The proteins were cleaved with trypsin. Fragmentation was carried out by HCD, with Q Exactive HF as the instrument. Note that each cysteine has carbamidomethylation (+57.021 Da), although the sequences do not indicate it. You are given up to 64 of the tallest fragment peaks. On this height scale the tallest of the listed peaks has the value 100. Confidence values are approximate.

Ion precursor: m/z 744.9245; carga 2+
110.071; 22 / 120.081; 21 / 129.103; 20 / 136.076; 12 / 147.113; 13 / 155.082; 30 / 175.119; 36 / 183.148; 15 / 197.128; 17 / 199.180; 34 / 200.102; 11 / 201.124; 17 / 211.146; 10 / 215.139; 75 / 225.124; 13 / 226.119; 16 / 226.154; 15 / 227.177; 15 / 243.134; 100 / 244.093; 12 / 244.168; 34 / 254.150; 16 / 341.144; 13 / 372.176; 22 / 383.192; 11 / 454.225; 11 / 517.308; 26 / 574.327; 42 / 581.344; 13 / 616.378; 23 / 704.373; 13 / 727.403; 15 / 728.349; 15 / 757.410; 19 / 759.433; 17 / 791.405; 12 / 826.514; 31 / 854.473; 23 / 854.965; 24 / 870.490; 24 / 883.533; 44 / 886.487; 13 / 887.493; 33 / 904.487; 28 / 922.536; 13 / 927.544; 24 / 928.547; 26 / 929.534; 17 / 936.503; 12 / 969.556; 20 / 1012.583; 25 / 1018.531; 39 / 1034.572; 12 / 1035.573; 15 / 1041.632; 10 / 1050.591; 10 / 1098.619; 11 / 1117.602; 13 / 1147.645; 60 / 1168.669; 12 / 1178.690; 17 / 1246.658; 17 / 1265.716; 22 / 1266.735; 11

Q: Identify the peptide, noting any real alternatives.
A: ELVPQDILHSLPK
Confidence: secure, 99%

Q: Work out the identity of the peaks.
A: 110.071 (imm. H), 129.103 (y1-H2O), 147.113 (y1), 215.139 (a2), 225.124 (b2-H2O), 226.154 (y2-H2O), 243.134 (b2), 244.168 (y2), 341.144 (int(PQD)), 574.327 (y10 2+), 581.344 (y5), 704.373 (int(PQDILH)), 922.536 (y8), 1050.591 (y9), 1147.645 (y10)

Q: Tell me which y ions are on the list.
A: y1, y2, y5, y8, y9 and y10.

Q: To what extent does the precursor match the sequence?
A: Theoretical m/z 744.9247; mass error -0.2 ppm.

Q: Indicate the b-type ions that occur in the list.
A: b2.

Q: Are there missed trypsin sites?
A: There are none.